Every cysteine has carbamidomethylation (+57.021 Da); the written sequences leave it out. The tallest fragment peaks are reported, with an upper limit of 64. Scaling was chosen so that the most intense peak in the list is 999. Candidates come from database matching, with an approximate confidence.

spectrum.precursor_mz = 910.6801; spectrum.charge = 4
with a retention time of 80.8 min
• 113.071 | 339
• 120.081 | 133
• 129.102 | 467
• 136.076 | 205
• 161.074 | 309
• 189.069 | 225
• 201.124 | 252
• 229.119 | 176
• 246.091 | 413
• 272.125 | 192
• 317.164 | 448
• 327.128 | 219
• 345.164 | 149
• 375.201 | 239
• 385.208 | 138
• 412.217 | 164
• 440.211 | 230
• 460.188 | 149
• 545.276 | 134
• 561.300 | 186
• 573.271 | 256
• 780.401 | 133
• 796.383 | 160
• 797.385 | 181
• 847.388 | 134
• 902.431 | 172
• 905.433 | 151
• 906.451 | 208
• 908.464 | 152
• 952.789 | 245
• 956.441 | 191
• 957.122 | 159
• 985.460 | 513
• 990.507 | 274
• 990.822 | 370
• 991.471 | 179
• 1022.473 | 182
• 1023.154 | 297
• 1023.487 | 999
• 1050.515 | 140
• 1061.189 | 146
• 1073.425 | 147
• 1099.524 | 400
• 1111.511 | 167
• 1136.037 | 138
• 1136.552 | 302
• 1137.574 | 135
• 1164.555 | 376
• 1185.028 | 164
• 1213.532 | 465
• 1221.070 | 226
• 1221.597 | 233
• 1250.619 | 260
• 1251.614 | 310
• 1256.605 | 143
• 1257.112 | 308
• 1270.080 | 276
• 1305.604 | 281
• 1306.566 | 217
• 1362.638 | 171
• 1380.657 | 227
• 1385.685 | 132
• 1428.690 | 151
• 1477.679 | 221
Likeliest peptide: GMGVDIISGSLALGPIHEFHSDEFSETEKEVT[+79.9663]K (long shot, 30%); or GMGVDIISGSLALGPIHEFHSDEFS[+79.9663]ETEKEVTK (long shot, 25%); or GMGVDIISGSLALGPIHEFHS[+79.9663]DEFSETEKEVTK (long shot, 15%); or GMGVDIISGSLALGPIHEFHSDEFSET[+79.9663]EKEVTK (long shot, 10%)
The peaks do not settle the modification site.
Observed mass: 3638.691 Da
What each peak is for the leading candidate:
1185.028,y19++
1213.532,y20++
1270.080,y21++
1305.604,y22++
956.441,y25+++
1477.679,y26++
985.460,y26+++
1023.154,y27+++
189.069,b2
246.091,b3
345.164,b4
460.188,b5
573.271,b6
129.102,y1-H2O
1136.037,y19-H3PO4++
1164.555,y20-H3PO4++
1221.070,y21-H3PO4++
1256.605,y22-H3PO4++
1428.690,y26-H3PO4++
161.074,a2
317.164,a4
545.276,a6
272.125,internal-GVD
385.208,internal-GVDI
120.081,immonium F
1023.487,y27+++ isotope
1257.112,y22-H3PO4++ isotope

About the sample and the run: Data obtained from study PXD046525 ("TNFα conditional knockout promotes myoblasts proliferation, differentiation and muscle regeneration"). Derived from Mus musculus. Sample details: material: primary myoblasts; genotype: floxed control (Tnf flox); time: 2 days differentiation; extract: nuclear protein fraction. Digestion was done with trypsin. Peptides were fragmented with HCD and the spectra were recorded on Orbitrap Exploris 480.